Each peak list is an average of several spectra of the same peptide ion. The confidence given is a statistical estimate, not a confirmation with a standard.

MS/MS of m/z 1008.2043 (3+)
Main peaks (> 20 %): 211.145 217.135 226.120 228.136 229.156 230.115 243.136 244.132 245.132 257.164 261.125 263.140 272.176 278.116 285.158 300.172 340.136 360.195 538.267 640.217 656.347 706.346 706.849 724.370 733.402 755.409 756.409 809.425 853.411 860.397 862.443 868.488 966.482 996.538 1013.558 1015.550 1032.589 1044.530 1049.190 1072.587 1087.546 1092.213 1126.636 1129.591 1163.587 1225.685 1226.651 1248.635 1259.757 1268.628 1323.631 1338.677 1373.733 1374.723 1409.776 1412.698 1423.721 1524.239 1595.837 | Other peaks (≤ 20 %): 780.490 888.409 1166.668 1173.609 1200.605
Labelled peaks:
| m/z | ion |
|---|---|
| 300.172 | y_5^2 |
| 656.347 | y_6 +G |
| 755.409 | y_7 +V |
| 868.488 | y_8 +L |
| 996.538 | y_9 +Q |
| 1166.668 | y_11 +AV |
| 1338.677 | y_13 +GD |
| 1595.837 | y_15 +KE |
| 1225.685 | y_23^2 |
| 1409.776 | b_14-18 |
| 862.443 | b_17-18^2 |
Proposed sequence: AALESTLAAITES[+56.0262]LKEGDAVQLVGFGTFK
Posterior probability: 90%
Chemical formula: C136H220N32O45
Bond coverage: 9 of 28
Protein: DNA-binding protein HU-alpha (hupA, P0ACF0)
Species: Escherichia coli
Residues the ladder does not order: A1-T6, L7-L14, K15-E16, G17-D18, A19-V20, F25-K29

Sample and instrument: The sample comes from Escherichia coli. Dissociation method: HCD.